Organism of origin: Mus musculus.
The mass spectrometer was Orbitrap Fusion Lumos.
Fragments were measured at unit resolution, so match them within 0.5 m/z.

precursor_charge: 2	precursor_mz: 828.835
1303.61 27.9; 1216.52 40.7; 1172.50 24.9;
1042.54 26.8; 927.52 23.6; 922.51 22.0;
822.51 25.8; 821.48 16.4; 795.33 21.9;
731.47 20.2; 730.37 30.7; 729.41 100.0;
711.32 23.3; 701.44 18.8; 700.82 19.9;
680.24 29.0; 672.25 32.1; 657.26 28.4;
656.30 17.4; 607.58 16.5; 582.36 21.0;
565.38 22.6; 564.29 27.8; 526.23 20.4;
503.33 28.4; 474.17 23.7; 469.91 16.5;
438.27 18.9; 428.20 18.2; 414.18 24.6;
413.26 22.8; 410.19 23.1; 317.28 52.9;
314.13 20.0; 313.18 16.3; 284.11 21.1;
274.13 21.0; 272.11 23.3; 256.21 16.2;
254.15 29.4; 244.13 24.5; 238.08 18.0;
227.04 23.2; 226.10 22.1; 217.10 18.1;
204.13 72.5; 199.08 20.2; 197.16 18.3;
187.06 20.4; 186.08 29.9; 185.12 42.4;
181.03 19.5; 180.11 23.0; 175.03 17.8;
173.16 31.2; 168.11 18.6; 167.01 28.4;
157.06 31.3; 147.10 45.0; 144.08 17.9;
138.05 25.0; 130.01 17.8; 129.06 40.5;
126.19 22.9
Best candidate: GTPSSSDS[Phospho]EPEGELGK 90% or GTPSSS[Phospho]DSEPEGELGK 5%
Positional isomers that this scan does not fully resolve.
Molecular formula: C63H102N17O33P; Monoisotopic mass: 1655.6564 Da; Intensity explained: 32%; Bonds covered: 6 of 15; Protein: Hepatoma-derived growth factor-related protein 2 (Hdgfl2, Q3UMU9); Protein positions: 388-403; Neutral mass: 1655.655 Da
Fragment ions (first sequence): y1 at 147.10 | y2 at 204.13 | y3 at 317.28 | y5 at 503.33 | y7 at 729.41 | b3 at 256.21 | y1-H2O at 129.06 | y10-H3PO4 at 1042.54 | y12-H3PO4 at 1216.52 | y13-H3PO4 at 1303.61 | b3-H2O at 238.08 | y13^2+ or b8-H3PO4 at 701.44 | y9-H3PO4 or b10-H3PO4 at 927.52 | y7 isotope at 730.37